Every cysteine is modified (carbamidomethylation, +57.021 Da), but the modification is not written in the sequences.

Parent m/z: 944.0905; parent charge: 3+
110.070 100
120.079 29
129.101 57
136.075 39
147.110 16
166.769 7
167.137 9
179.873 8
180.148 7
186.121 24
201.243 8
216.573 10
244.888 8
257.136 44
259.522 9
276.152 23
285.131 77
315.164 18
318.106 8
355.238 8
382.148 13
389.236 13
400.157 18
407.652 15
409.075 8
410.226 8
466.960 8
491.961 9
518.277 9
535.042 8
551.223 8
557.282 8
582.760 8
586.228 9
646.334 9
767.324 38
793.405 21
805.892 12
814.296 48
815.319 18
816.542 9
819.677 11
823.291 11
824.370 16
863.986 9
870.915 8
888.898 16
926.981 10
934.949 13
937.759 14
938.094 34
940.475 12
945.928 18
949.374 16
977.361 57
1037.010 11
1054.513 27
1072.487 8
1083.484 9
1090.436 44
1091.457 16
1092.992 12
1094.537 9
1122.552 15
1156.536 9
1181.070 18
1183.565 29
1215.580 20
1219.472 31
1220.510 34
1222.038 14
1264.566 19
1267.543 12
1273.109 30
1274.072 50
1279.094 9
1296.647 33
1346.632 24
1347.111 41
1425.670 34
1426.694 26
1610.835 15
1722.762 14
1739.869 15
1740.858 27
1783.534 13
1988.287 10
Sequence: HFDADGNGYIEGKELENFFQELEK picked at isotope +1 - 0.70 or HFDADGN(+0.98)GYIEGKELENFFQELEK - 0.20
Either deamidation, or the instrument picked a heavier isotope.
Source protein: Calretinin (CALB2, P22676); Position in protein: 27-50; Taxon: Homo sapiens
Fragment ions (first sequence): H immonium at 110.070 | F immonium at 120.079 | y1-H2O at 129.101 | Y immonium at 136.075 | y1 at 147.110 | y3-H2O 2+ at 186.121 | a2 at 257.136 | y2 at 276.152 | b2 at 285.131 | y5-NH3 2+ at 315.164 | b3-H2O at 382.148 | y3 at 389.236 | b3 at 400.157 | b8 2+ at 407.652 | y4 at 518.277 | b5 at 586.228 | y5 at 646.334 | b14 2+ at 767.324 | y6 at 793.405 | y13 2+ at 805.892 | b8 at 814.296 | y15 2+ at 926.981 | precursor-H2O 3+ at 937.759 | precursor-NH3 3+ at 938.094 | y7 at 940.475 | a9 at 949.374 | b9 at 977.361 | y17 2+ at 1037.010 | y8 at 1054.513 | b19-H2O 2+ at 1083.484 | b10 at 1090.436 | y19 2+ at 1122.552 | b20 2+ at 1156.536 | y9 at 1183.565 | y21 2+ at 1215.580 | b11 at 1219.472 | y22-NH3 2+ at 1264.566 | y22 2+ at 1273.109 | y10 at 1296.647 | y23 2+ at 1346.632 | y11 at 1425.670 | y13 at 1610.835 | y14 at 1739.869 | y14 isotope at 1740.858

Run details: The sample material stems from Homo sapiens. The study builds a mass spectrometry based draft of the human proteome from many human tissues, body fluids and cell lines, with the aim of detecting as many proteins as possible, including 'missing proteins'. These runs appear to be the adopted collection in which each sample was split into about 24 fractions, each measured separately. Enzyme used for proteolysis: trypsin. Note that fragmentation was by HCD.